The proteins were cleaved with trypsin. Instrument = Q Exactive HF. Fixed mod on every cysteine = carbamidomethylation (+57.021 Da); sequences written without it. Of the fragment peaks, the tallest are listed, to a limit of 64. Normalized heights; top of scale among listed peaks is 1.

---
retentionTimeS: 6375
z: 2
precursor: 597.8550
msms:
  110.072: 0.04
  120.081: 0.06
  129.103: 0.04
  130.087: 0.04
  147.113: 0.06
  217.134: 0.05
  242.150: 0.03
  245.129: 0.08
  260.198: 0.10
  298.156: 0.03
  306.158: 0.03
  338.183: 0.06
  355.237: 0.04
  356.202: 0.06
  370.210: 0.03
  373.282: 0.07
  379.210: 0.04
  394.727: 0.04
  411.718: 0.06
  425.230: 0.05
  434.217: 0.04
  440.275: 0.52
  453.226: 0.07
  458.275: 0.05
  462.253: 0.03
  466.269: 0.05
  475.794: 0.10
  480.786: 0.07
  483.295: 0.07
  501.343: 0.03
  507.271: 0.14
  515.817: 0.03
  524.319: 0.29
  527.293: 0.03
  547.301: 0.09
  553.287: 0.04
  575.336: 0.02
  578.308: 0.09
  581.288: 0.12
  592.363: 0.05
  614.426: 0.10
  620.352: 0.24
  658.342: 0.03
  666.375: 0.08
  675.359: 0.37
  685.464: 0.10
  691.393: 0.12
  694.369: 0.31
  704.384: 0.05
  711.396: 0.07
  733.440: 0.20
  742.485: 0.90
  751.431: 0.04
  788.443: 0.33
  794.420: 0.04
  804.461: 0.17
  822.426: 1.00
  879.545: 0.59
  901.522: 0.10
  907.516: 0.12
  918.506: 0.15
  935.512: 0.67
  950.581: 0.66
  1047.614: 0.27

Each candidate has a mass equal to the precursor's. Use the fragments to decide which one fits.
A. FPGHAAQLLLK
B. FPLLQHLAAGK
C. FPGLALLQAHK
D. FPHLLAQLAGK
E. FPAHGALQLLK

Select E (FPAHGALQLLK). Matches among the b and y ions: 14 for A, 6 for B, 6 for C, 6 for D and 19 for E.

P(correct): 99%
Fragment matches:
147.11,y1
260.20,y2
373.28,y3
501.34,y4
614.43,y5
685.46,y6
742.49,y7
879.55,y8
440.28,y8^2+
950.58,y9
475.79,y9^2+
524.32,y10^2+
245.13,b2
453.23,b4
581.29,b6
694.37,b7
822.43,b8
411.72,b8^2+
935.51,b9
129.10,y1-H2O
130.09,y1-NH3
298.16,b3-H2O
217.13,a2
425.23,a4
553.29,a6
666.38,a7
907.52,a9
242.15,int LQ
306.16,int PAH
355.24,int LQL
370.21,int GALQ
379.21,int HGAL
434.22,int PAHGA
547.30,int PAHGAL
110.07,imm. H
120.08,imm. F